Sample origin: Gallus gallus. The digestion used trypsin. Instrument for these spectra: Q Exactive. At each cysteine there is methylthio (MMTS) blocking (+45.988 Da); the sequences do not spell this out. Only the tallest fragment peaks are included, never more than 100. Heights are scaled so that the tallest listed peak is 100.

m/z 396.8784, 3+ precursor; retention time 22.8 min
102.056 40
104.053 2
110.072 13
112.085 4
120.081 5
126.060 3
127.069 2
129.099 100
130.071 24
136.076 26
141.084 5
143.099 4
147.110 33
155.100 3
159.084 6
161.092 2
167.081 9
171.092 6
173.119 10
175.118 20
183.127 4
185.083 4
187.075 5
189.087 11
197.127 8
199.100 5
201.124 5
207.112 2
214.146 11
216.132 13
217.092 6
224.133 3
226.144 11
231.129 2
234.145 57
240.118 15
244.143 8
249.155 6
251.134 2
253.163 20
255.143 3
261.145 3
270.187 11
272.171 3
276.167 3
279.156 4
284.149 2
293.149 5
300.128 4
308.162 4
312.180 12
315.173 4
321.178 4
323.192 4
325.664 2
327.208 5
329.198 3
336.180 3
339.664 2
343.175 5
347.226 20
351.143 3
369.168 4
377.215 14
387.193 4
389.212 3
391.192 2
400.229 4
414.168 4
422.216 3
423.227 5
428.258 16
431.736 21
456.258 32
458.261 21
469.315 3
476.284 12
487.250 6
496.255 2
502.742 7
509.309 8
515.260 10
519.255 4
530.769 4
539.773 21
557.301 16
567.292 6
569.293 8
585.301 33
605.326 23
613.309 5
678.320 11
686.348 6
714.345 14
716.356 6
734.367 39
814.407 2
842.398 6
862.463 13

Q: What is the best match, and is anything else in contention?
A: LRGEEEQISK (99%)

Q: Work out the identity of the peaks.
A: y2 at 234.145, y1 at 147.110, b5 at 585.301, b4 at 456.258, y4-NH3 at 458.261, y3 at 347.226, b2-NH3 at 253.163, a4 at 428.258, a5 at 557.301, b6 at 714.345, y2-H2O at 216.132, y6-NH3 at 716.356, b7 at 842.398, a6 at 686.348, b5-H2O at 567.292, b3 at 327.208, b5^2 at 293.149, imm(R-NH3) at 112.085, a7 at 814.407, b5-H2O^2 at 284.149
Likely interfering peptide: ISEKEEVTTR, charge 3, m/z 397.88; its peaks: y1 at 175.118, b2 at 201.124, y2 at 276.167, y3 at 377.215, y4 at 476.284, y5 at 605.326, y6 at 734.367, y7 at 862.463